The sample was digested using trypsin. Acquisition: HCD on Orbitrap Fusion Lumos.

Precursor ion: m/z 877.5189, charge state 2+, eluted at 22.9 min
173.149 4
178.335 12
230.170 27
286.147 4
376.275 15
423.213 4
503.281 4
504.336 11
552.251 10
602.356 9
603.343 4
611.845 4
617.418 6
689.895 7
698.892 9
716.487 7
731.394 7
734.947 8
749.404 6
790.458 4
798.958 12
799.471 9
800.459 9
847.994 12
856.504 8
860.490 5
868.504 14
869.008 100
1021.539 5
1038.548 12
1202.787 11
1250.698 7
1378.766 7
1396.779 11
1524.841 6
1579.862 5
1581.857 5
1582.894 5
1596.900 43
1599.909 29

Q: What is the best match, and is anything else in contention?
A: {"REHEK(tmt)EVLQK(tmt)": "99%"}

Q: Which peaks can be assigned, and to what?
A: 869.008 precursor-NH3 2+; 230.170 tag ion; 376.275 y1; 868.504 precursor-H2O 2+; 1038.548 b6; 504.336 y2; 1202.787 y6; 552.251 b4; 799.471 y9 2+; 734.947 y8 2+; 1378.766 b9; 716.487 y4; 1250.698 b8; 689.895 b9 2+; 617.418 y3; 1021.539 b6-NH3; 286.147 b2; 790.458 y9-H2O 2+; 423.213 b3

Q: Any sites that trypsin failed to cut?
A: Missed cleavages: 2; C-terminal to R1 and K5.

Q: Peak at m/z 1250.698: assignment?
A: That peak, m/z 1250.698, is b8: the first 8 residues (REHEKEVL), charge 1+.